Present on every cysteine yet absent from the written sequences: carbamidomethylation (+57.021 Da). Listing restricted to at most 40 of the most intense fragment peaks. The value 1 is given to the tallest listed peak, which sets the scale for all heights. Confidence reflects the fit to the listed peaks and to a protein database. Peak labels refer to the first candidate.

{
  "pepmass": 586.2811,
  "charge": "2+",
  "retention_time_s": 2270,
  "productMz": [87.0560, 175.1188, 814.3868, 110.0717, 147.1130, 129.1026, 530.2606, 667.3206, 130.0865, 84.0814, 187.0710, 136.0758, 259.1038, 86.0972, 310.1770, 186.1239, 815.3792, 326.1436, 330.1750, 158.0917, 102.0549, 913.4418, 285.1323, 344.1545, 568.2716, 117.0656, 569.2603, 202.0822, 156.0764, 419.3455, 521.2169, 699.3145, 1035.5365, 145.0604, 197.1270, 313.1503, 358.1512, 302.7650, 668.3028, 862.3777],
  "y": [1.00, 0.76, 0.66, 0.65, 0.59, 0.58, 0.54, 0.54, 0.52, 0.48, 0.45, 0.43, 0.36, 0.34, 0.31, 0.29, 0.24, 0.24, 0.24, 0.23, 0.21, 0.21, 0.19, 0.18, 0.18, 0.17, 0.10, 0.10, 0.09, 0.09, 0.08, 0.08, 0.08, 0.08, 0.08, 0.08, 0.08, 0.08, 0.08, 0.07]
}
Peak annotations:
y1 147.11
y2 310.18
y4 530.26
y5 667.32
y6 814.39
y7 913.44
b2 145.06
b3 259.10
b7 699.31
b8 862.38
y1-H2O 129.10
y1-NH3 130.09
a2 117.07
SN internal 202.08
FH internal 285.13
HGY internal 358.15
HGYY internal 521.22
imm(K-NH3) 84.08
imm(N) 87.06
imm(H) 110.07
imm(Y) 136.08
Likeliest peptide: GSNVFHGYYK (confidence 99%)
PTMs: none; Calculated mass: 1170.5458 Da; Precursor error: +1.6 ppm; Bond coverage: 8 of 9; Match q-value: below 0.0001; Observed mass: 1170.548 Da

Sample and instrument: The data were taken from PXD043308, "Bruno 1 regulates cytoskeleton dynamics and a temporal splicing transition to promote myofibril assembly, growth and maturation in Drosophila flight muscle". Sample: Drosophila melanogaster. The sample was digested using trypsin. Which instrument and fragmentation? Q Exactive HF and HCD.